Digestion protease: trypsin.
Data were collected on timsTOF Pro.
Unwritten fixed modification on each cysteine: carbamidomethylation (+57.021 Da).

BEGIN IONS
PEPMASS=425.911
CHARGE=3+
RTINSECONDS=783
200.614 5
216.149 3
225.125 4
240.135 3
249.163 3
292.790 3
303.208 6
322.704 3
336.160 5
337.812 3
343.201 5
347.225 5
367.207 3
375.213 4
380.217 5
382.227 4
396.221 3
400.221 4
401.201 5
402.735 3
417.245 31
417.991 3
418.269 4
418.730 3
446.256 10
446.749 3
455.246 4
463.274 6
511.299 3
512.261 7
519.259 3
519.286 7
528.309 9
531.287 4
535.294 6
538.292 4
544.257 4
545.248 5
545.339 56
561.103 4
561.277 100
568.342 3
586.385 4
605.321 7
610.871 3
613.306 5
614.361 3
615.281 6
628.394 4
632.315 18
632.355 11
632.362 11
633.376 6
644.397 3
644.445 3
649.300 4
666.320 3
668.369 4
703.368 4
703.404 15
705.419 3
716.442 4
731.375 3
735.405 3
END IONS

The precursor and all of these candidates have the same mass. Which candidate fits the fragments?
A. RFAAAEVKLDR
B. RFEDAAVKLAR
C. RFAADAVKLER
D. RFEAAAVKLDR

Answer: C, RFAADAVKLER. Matched b and y ion counts: 3 for A, 0 for B, 9 for C and 0 for D.

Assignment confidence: 99%
Peak identities: y(3) +LER = 417.245 | y(4) +K = 545.339 | y(5) +V = 644.397 | y(5)^2 = 322.704 | b(3) +RFA = 375.213 | b(4) +A = 446.256 | b(5) +D = 561.277 | b(6) +A = 632.315 | b(7) +V = 731.375 | y(3)-NH3 = 400.221 | y(3)-NH3^2 = 200.614 | y(4)-NH3 = 528.309 | b(5)-NH3 = 544.257 | b(6)-NH3 = 615.281 | a(3) = 347.225